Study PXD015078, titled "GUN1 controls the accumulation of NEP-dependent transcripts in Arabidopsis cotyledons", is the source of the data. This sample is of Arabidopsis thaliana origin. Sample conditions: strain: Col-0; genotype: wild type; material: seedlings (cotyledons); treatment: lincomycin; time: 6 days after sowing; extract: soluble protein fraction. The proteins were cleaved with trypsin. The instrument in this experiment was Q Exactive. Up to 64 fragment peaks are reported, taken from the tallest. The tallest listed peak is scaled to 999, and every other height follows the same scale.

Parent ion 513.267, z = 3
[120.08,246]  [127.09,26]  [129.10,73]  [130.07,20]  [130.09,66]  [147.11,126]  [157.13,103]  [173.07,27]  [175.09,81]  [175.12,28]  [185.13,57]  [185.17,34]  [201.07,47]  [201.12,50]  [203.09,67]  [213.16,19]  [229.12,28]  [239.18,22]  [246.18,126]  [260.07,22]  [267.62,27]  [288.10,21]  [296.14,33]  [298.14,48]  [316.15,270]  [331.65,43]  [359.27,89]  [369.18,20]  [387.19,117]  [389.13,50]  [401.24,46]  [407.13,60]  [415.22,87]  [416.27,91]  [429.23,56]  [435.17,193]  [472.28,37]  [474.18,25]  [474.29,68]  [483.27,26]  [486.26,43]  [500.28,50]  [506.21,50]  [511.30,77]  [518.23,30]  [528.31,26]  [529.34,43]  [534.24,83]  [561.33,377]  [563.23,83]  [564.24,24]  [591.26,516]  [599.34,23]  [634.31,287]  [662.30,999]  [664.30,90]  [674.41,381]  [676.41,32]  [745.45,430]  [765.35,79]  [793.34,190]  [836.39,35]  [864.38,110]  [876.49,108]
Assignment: M[Oxidation]AS[Dehydrated]FVGAMAISDLVK
ID confidence: favoured
Observed mass: 1536.779 Da
Matched peaks:
[120.08,246](imm(F))  [127.09,26](n/a)  [129.10,73](y1-H2O)  [130.07,20](n/a)  [130.09,66](y1-NH3)  [147.11,126](y1)  [157.13,103](int(AI-CO))  [173.07,27](n/a)  [175.09,81](int(AM-CO))  [175.12,28](n/a)  [185.13,57](int(AI))  [185.17,34](int(LV-CO))  [201.07,47](b2-H2O)  [201.12,50](int(IS))  [203.09,67](int(AM))  [213.16,19](int(LV))  [229.12,28](int(DL))  [239.18,22](n/a)  [246.18,126](y2)  [260.07,22](n/a)  [267.62,27](n/a)  [288.10,21](b3)  [296.14,33](n/a)  [298.14,48](int(ISD-H2O))  [316.15,270](int(ISD))  [331.65,43](n/a)  [359.27,89](y3)  [369.18,20](n/a)  [387.19,117](int(AISD))  [389.13,50](n/a)  [401.24,46](n/a)  [407.13,60](n/a)  [415.22,87](int(SDLV))  [416.27,91](n/a)  [429.23,56](int(ISDL))  [435.17,193](b4)  [472.28,37](n/a)  [474.18,25](n/a)  [474.29,68](y4)  [483.27,26](n/a)  [486.26,43](n/a)  [500.28,50](n/a)  [506.21,50](n/a)  [511.30,77](n/a)  [518.23,30](n/a)  [528.31,26](n/a)  [529.34,43](n/a)  [534.24,83](b5)  [561.33,377](y5)  [563.23,83](n/a)  [564.24,24](n/a)  [591.26,516](b6)  [599.34,23](n/a)  [634.31,287](a7)  [662.30,999](b7)  [664.30,90](n/a)  [674.41,381](y6)  [676.41,32](n/a)  [745.45,430](y7)  [765.35,79](a8)  [793.34,190](b8)  [836.39,35](a9)  [864.38,110](b9)  [876.49,108](y8)